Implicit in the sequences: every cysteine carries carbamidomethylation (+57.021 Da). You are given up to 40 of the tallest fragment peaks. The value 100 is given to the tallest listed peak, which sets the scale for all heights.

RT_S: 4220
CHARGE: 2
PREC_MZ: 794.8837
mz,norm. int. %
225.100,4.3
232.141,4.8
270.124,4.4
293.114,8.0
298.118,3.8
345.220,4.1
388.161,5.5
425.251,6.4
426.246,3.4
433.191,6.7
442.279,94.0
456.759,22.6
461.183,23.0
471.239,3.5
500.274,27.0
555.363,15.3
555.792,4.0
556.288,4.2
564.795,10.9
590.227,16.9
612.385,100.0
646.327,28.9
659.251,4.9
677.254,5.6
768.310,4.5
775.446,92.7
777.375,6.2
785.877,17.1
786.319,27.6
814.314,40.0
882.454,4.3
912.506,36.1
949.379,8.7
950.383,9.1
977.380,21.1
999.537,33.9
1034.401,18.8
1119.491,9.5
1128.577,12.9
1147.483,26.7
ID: [Gln->pyro-Glu]-QWYESHYGLPLGR [99%]
Chemical formula: C75H101N19O20 | Calculated mass: 1587.7470 Da | Mass error: +3.7 ppm | Matched intensity: 98% | Backbone bonds with an ion: 10 of 12 | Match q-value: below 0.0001 | Measured neutral mass: 1587.753 Da | Order not fixed by the main ion series: Q1-W2, G12-R13
Ions assigned:
225.100	internal-SH
232.141	y2
270.124	a2
293.114	internal-YE
298.118	b2
345.220	y3
388.161	internal-SHY
425.251	y4-NH3
433.191	a3
442.279	y4
456.759	y8^2
461.183	b3
471.239	internal-HYGL
500.274	y9^2
555.363	y5
555.792	y10-H2O^2
556.288	y10-NH3^2
564.795	y10^2
590.227	b4
612.385	y6
646.327	y11^2
659.251	b5-H2O
677.254	b5
775.446	y7
785.877	precursor-H2O^2
786.319	a6
814.314	b6
912.506	y8
949.379	a7
950.383	a7 M+1
977.380	b7
999.537	y9
1034.401	b8
1119.491	a9
1128.577	y10
1147.483	b9

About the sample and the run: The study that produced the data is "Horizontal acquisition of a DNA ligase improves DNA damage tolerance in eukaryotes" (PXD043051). Sample source (organism): Adineta vaga. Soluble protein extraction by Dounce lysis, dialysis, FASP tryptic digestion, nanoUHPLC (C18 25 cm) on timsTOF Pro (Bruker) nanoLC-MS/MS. Recorded for this sample: material: whole animal soluble protein extract. The peptides result from digestion with trypsin. Instrument: timsTOF Pro.